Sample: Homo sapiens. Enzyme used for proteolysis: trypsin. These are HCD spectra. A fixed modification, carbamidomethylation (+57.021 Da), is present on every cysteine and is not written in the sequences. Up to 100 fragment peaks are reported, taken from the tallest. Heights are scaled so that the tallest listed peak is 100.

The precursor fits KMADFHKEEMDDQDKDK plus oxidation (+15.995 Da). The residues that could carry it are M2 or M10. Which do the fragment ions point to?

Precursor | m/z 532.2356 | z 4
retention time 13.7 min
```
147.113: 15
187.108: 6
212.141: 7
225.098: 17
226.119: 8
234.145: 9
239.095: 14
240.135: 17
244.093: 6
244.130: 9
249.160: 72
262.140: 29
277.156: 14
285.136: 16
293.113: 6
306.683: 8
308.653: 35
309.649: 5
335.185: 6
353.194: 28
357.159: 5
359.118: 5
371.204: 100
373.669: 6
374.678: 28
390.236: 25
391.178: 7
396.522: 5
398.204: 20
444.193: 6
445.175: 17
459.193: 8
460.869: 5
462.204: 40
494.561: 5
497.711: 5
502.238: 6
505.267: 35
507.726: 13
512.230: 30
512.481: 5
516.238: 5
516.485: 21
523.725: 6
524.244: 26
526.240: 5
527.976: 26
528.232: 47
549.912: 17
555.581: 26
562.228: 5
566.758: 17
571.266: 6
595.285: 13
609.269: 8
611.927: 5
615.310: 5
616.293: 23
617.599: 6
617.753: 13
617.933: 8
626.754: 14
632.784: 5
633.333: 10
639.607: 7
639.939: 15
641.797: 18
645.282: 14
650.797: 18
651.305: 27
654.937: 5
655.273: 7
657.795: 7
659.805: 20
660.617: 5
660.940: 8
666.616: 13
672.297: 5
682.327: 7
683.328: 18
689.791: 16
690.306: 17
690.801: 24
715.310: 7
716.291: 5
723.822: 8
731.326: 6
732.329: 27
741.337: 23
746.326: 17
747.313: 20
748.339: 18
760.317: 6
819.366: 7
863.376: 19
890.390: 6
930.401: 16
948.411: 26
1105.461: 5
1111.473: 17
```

For b4 at 462.204, y13^3 at 555.581 and y11^2 at 690.801, M2 gives a match and placement on M10 gives none. The residue carrying it is M2: KM[+15.9949]ADFHKEEMDDQDKDK.

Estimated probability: 0.99
Peak annotations: [(147.113, "y1"), (187.108, "y3-NH3^2"), (212.141, "b2-CH4SO"), (244.130, "y2-H2O"), (262.140, "y2"), (308.653, "y5-NH3^2"), (359.118, "int. DDQ"), (373.669, "b6^2"), (374.678, "y6^2"), (390.236, "y3"), (398.204, "b4-CH4SO"), (444.193, "b4-H2O"), (445.175, "b4-NH3"), (460.869, "y11^3"), (462.204, "b4"), (497.711, "y8^2"), (502.238, "b8^2"), (505.267, "y4"), (516.238, "parent-CH4SO^4"), (524.244, "int. HKEE"), (527.976, "parent-NH3^4"), (555.581, "y13^3"), (562.228, "y9^2"), (566.758, "b9^2"), (609.269, "b5"), (615.310, "y5-H2O"), (616.293, "y5-NH3"), (617.599, "y15^3"), (617.753, "y10-H2O^2"), (617.933, "y15^3 M+1"), (626.754, "y10^2"), (660.617, "b16^3"), (666.616, "y16^3"), (689.791, "b11^2"), (690.801, "y11^2"), (731.326, "y6-NH3"), (746.326, "b6"), (747.313, "b12^2"), (748.339, "y6"), (863.376, "y7"), (890.390, "y14^2"), (1105.461, "y9-H2O")]